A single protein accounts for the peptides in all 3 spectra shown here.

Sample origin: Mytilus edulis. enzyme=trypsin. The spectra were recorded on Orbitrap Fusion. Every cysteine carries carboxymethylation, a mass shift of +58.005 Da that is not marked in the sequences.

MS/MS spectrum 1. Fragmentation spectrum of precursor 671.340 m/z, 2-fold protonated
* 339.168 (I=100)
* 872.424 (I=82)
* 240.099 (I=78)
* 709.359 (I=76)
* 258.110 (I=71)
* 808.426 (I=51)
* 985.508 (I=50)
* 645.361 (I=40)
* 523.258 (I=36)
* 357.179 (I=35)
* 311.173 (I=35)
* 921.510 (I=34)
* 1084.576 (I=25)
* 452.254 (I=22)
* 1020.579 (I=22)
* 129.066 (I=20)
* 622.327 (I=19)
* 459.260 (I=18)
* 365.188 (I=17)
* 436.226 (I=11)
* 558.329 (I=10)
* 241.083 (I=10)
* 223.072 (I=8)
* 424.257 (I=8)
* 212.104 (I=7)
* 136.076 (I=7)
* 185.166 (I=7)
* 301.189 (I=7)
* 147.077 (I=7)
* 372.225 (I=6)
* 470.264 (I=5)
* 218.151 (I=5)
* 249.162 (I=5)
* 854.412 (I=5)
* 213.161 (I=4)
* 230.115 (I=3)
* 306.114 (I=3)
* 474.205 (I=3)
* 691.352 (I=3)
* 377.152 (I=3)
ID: EQVLYSVSAM(ox)AK, 0.99
Peaks accounted for:
m/z 136.08: immonium Y
m/z 185.17: VL-CO internal
m/z 213.16: VL internal
m/z 218.15: y2
m/z 230.12: a2
m/z 240.10: b2-H2O
m/z 241.08: b2-NH3
m/z 258.11: b2
m/z 301.19: y3-CH4SO
m/z 306.11: SAM(ox) internal
m/z 339.17: b3-H2O
m/z 357.18: b3
m/z 365.19: y3
m/z 372.23: y4-CH4SO
m/z 377.15: SAM(ox)A internal
m/z 436.23: y4
m/z 452.25: b4-H2O
m/z 459.26: y5-CH4SO
m/z 470.26: b4
m/z 523.26: y5
m/z 558.33: y6-CH4SO
m/z 622.33: y6
m/z 645.36: y7-CH4SO
m/z 691.35: y7-H2O
m/z 709.36: y7
m/z 808.43: y8-CH4SO
m/z 854.41: y8-H2O
m/z 872.42: y8
m/z 921.51: y9-CH4SO
m/z 985.51: y9
m/z 1020.58: y10-CH4SO
m/z 1084.58: y10

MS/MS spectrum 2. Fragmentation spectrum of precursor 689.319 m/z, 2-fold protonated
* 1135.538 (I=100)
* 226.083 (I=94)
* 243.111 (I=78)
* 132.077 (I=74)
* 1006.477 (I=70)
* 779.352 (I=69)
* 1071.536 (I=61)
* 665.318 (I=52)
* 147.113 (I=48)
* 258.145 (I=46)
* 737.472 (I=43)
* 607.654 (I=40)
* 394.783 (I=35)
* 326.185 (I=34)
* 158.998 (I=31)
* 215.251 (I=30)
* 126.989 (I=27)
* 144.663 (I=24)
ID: NQENLNEM(ox)IEK, 0.99
Peaks accounted for:
m/z 147.11: y1
m/z 226.08: b2-NH3
m/z 243.11: b2
m/z 258.15: y2-H2O
m/z 665.32: y5
m/z 779.35: y6
m/z 1006.48: y8
m/z 1071.54: y9-CH4SO
m/z 1135.54: y9

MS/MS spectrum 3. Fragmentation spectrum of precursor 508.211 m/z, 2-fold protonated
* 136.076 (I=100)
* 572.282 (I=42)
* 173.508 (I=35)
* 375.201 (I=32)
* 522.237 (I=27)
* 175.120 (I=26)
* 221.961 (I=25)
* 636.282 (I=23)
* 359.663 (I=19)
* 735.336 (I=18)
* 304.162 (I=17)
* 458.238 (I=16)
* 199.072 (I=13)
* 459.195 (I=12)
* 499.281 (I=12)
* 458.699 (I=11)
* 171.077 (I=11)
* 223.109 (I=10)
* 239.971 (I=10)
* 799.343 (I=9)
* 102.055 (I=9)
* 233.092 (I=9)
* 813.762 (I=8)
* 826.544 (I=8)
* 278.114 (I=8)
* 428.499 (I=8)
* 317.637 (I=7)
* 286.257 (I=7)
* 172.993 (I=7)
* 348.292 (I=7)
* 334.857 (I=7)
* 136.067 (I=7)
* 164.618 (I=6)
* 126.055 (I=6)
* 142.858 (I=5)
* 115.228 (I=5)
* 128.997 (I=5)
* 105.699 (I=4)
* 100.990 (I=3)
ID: ESYNM(ox)AER, 0.99
Peaks accounted for:
m/z 102.06: a1
m/z 136.08: immonium Y
m/z 175.12: y1
m/z 199.07: b2-H2O
m/z 278.11: YN internal
m/z 304.16: y2
m/z 375.20: y3
m/z 458.24: y4-CH4SO
m/z 522.24: y4
m/z 572.28: y5-CH4SO
m/z 636.28: y5
m/z 799.34: y6

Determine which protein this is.
MYH6_7 (MEDL_36678, A0A8S3SV11).